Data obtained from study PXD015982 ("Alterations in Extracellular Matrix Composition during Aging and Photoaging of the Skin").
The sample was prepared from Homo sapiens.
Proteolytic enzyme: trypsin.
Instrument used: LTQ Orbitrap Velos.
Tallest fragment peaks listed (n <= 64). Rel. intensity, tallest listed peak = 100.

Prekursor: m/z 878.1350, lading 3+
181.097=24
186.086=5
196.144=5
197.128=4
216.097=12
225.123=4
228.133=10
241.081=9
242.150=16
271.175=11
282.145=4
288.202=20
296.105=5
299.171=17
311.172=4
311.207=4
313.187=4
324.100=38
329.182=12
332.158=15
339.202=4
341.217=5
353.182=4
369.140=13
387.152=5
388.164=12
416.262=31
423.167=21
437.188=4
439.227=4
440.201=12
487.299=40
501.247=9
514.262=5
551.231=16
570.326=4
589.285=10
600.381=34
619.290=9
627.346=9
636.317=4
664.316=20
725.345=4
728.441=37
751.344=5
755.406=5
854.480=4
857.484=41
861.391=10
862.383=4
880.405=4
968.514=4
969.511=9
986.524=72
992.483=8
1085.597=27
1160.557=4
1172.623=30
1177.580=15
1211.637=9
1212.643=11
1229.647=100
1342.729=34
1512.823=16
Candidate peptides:
#1 YC[Carbamidomethyl]VQLSQIQGLIGSVEEQLAQLR [good, 90%]
Modified residues: carbamidomethylation on C2 | Formula: C114H190N32O37S | Monoisotopic mass: 2631.3690 Da | Explained intensity: 83% | Bond coverage: 19 of 22 | Protein: Keratin, type I cytoskeletal 17 (KRT17, Q04695) | Neutral mass: 2631.383 Da | Order not shown by the fragments: Y1-C2, Q7-I8, L22-R23
Peak labels: 186.086 (int QG), 216.097 (int SQ), 228.133 (int VQ), 242.150 (int QL), 271.175 (y2-NH3), 288.202 (y2), 296.105 (a2), 299.171 (int IQG), 311.172 (int QLS-H2O), 313.187 (int QLA), 324.100 (b2), 329.182 (int QLS), 341.217 (int VQL), 369.140 (int EEQ-H2O), 387.152 (int EEQ), 388.164 (int C[Carbamidomethyl]VQ), 416.262 (y3), 423.167 (b3), 487.299 (y4), 501.247 (int C[Carbamidomethyl]VQL), 551.231 (b4), 600.381 (y5), 636.317 (a5), 664.316 (b5), 728.441 (y6), 751.344 (b6), 857.484 (y7), 861.391 (b7-H2O), 862.383 (b7-NH3), 968.514 (y8-H2O), 986.524 (y8), 992.483 (b8), 1085.597 (y9), 1172.623 (y10), 1177.580 (b10), 1211.637 (y11-H2O), 1212.643 (y11-H2O M+1), 1229.647 (y11), 1342.729 (y12), 1512.823 (y14)